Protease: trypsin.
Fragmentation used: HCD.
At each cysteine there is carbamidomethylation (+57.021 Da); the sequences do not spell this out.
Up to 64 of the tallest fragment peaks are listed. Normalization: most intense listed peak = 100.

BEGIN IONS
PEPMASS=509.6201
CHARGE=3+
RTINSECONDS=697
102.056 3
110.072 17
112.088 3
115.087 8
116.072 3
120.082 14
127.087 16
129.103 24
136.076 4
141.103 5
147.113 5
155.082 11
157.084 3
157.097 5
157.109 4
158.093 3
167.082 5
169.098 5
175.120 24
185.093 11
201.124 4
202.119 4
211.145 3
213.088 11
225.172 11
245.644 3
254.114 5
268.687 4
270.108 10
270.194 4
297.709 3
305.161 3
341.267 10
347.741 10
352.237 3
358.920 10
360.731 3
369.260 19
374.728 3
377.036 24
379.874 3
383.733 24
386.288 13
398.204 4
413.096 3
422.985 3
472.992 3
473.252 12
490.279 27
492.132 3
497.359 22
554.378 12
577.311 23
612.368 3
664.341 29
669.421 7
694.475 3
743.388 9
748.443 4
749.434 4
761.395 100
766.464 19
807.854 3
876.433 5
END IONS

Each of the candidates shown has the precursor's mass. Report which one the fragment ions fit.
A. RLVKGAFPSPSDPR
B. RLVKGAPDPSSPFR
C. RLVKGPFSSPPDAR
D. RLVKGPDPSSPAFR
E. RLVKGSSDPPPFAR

The answer is RLVKGPDPSSPAFR, option D.

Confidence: confident
Peak identities:
imm(R-NH3)	112.088
imm(F)	120.082
b2-NH3++	127.087
internal PA-CO	141.103
internal GP	155.082
internal PS-CO	157.097
y1-H2O	157.109
y1-NH3	158.093
internal PS-H2O	167.082
internal PA	169.098
y1	175.120
internal PS	185.093
internal PD	213.088
y4++	245.644
b5-H2O++	268.687
internal GPD	270.108
b2	270.194
y2-NH3	305.161
a3	341.267
b3-NH3	352.237
b3	369.260
b7-H2O++	374.728
b7++	383.733
internal KGPD	398.204
y4-NH3	473.252
y4	490.279
b4	497.359
b5	554.378
y5	577.311
y6	664.341
y7-H2O	743.388
b7-H2O	748.443
b7-NH3	749.434
y7	761.395
b7	766.464
y8	876.433